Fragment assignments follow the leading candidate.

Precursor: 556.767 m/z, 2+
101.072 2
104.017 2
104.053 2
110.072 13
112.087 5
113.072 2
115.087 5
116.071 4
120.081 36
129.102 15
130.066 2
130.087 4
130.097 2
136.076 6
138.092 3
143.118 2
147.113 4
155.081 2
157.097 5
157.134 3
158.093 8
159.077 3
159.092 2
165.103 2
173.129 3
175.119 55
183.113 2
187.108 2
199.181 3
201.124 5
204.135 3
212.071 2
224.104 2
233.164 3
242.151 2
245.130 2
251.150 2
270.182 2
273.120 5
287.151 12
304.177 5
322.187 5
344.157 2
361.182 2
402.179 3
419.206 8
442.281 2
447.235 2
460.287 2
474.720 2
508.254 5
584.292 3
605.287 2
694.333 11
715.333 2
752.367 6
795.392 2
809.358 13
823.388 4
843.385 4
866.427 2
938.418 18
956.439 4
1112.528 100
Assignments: y1 (175.119), y3 (361.182), y4 (508.254), y5 (694.333), y6 (809.358), b2 (304.177), b3 (419.206), b4 (605.287), b6 (823.388), b7 (938.418), y1-NH3 (158.093), y2-NH3 (273.120), y3-NH3 (344.157), y7-NH3(2+) (474.720), b2-NH3 (287.151), b3-NH3 (402.179), a6 (795.392), precursor (1112.528), Imm-R-NH3 (112.087), Imm-F (120.081), Imm-W (159.092)
ID: FRDWFADR (confidence 99%)
Chemical formula: C52H69N15O13; Calculated monoisotopic mass: 1111.5199 Da; Intensity explained: 67%; Bonds covered: 6 of 7; Species: Bacillus subtilis; Residues the ladder does not order: F1-R2

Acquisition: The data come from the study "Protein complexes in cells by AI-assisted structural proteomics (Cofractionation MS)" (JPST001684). The sample under study is from Bacillus subtilis subsp. subtilis str. 168. Experimental condition: strain: 168. Digestion of the proteins employed trypsin. Mass spectrometer: Q Exactive.